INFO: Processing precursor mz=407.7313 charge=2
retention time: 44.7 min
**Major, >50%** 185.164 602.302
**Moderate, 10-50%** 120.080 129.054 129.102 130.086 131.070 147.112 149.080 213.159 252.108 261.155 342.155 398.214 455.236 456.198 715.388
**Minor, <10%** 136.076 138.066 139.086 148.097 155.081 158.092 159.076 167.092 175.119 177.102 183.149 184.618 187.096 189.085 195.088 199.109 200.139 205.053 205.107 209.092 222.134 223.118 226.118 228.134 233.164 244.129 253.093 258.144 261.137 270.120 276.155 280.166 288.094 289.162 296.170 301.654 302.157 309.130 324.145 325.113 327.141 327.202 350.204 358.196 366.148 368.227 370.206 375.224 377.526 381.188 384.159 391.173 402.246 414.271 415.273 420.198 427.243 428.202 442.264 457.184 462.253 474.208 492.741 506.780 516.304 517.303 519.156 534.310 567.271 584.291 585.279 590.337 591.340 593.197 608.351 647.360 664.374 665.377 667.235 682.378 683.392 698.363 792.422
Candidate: VIFGHNK, secure
Modified residues: none
Calculated mass: 813.4497 Da
Bond coverage: 6 of 6
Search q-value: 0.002
Measured neutral mass: 813.448 Da
Termini: one end was not made by the enzyme
Residues whose order the peaks leave open: none
Fragment matches: 185.164 -> a2; 602.302 -> y5; 342.155 -> int FGH; 455.236 -> y4; 129.102 -> y1-18; 261.155 -> y2; 147.112 -> y1; 398.214 -> y3; 213.159 -> b2; 120.080 -> immonium F; 130.086 -> y1-17; 715.388 -> y6; 456.198 -> int FGHN; 252.108 -> int HN; 195.088 -> int GH; 585.279 -> y5-17; 381.188 -> y3-17; 167.092 -> int GH-28; 309.130 -> int GHN; 698.363 -> y6-17; 358.196 -> y6^2; 301.654 -> y5^2; 244.129 -> y2-17

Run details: Sample origin: Marchantia polymorpha. Peptides were produced with trypsin as the protease. Spectra were recorded on Orbitrap Exploris 480 using HCD fragmentation.